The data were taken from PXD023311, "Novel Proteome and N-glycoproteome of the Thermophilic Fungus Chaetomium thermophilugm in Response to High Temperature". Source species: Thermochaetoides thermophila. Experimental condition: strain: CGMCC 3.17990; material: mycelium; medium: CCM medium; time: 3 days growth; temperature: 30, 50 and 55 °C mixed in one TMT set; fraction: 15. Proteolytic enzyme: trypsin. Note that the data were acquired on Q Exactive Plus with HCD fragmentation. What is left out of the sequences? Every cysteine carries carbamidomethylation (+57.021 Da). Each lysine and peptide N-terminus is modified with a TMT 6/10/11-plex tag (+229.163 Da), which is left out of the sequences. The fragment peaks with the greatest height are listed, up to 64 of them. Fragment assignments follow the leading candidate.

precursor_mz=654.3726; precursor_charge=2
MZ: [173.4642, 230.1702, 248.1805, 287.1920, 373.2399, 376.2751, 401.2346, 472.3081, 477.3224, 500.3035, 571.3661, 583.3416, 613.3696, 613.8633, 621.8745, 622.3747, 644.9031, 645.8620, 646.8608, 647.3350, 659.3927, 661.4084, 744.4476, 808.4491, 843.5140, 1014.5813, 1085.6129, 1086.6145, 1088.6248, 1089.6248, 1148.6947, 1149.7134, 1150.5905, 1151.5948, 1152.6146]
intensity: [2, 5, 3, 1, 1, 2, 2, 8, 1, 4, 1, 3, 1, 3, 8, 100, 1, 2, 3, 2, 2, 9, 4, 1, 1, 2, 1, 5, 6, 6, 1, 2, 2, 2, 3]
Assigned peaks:
mz,ion
376.2751,y1
477.3224,y2
661.4084,y4
808.4491,y5
287.1920,b1
401.2346,b2
500.3035,b3
647.3350,b4
744.4476,y5-CH4SO
843.5140,y6-CH4SO
583.3416,b4-CH4SO
373.2399,a2
472.3081,a3
622.3747,prec-CH4SO(2+)
645.8620,prec-NH3(2+)
230.1702,whole tag
Proposed sequence: GNVM[Oxidation]PSTK (prob. 99%)
Formula: C50[13C]8H100N12[15N]2O17S
Calculated monoisotopic mass: 1306.7321 Da
Error: -1.1 ppm
Matched intensity: 73%
Organism: Chaetomium thermophilum
Measured neutral mass: 1306.731 Da
Residues the ladder does not order: P5-S6